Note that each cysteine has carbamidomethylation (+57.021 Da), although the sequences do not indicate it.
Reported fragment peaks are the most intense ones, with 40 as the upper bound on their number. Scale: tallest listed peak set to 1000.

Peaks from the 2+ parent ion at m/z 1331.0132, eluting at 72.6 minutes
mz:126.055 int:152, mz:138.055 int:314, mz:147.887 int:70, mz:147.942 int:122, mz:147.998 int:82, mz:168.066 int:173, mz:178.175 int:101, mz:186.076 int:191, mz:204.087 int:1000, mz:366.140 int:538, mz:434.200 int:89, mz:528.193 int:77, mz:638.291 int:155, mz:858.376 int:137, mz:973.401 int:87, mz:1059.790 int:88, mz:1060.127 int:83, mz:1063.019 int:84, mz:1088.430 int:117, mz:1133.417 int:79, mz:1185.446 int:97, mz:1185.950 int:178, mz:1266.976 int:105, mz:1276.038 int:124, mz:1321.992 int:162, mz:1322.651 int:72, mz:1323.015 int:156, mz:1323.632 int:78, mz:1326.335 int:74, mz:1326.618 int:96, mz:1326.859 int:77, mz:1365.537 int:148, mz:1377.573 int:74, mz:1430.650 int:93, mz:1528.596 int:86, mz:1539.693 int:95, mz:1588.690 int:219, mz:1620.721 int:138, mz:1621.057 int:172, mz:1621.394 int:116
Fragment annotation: y4 = 434.200, y6 = 638.291, y8 = 858.376, y9 = 973.401, y10 = 1088.430, b12 = 1133.417, y23^2+ = 1185.446, y23^2+ 13C = 1185.950, y24^2+ = 1266.976, precursor-H2O^2+ = 1321.992, y13 = 1365.537, y14 = 1528.596
Possible peptides:
#1 GAYGGGYGGYDDYGGYN(deam)DGYGFGSDR, very likely, 90%
Calculated monoisotopic mass: 2660.0000 Da

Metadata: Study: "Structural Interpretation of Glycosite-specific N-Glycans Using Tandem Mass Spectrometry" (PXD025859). The study develops StrucGP, an algorithm for interpreting site-specific N-glycan structures on intact glycopeptides from tandem mass spectra. Intact glycopeptides from mouse brain, Drosophila cells and a mixture of four standard glycoproteins were analysed, using different combinations of desalting and enrichment columns and exoglycosidase digestions (sialidase, fucosidase, hexosaminidase, galactosidase) to validate the structure assignments. Sample conditions: organism: Mus musculus; material: brain; treatment: sialidase. The peptides come from proteins digested with trypsin. Instrument and fragmentation method: Orbitrap Fusion Lumos, HCD.